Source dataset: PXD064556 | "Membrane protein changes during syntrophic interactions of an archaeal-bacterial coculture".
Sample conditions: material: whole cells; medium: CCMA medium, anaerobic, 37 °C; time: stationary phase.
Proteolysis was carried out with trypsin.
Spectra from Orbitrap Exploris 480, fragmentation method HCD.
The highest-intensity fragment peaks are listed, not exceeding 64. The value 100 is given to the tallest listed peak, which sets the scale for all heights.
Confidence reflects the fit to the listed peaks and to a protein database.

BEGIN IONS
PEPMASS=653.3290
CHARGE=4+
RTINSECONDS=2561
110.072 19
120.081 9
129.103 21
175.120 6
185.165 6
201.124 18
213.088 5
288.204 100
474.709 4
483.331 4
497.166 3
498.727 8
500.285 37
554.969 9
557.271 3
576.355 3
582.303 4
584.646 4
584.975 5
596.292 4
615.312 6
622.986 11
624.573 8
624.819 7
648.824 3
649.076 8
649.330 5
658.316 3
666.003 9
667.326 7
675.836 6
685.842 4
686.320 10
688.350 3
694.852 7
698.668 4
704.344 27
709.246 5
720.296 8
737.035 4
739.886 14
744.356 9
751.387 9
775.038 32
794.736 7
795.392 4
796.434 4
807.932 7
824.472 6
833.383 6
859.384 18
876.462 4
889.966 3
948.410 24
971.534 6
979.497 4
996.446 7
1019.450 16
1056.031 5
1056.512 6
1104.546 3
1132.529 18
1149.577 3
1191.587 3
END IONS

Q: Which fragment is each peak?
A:
110.072 → imm. H
120.081 → imm. F
175.120 → y1
201.124 → a2
213.088 → internal-DP
288.204 → y2
474.709 → b8++
483.331 → internal-LKQL
497.166 → internal-HDED
498.727 → y8++
500.285 → y4
554.969 → y14+++
557.271 → b5
584.646 → b15+++
584.975 → b15+++ isotope
615.312 → y5
622.986 → b16+++
624.573 → y21++++
624.819 → y21++++ isotope
648.824 → p-H2O++++
649.076 → p-NH3++++
649.330 → p-NH3++++ isotope
658.316 → a6
666.003 → b17+++
667.326 → y11-NH3++
675.836 → y11++
685.842 → b12-H2O++
686.320 → b6
694.852 → b12++
704.344 → b18+++
739.886 → y12++
744.356 → y6
751.387 → b13++
775.038 → b20+++
794.736 → y20+++
796.434 → y13++
807.932 → b14++
833.383 → b7
859.384 → y7
876.462 → b15++
948.410 → b8
996.446 → y8
1019.450 → b9
1104.546 → b19++
1132.529 → b10
1191.587 → y20++

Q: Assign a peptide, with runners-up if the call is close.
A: DIGRDEFDALKQLLHDEDPDIR
Reliability: confident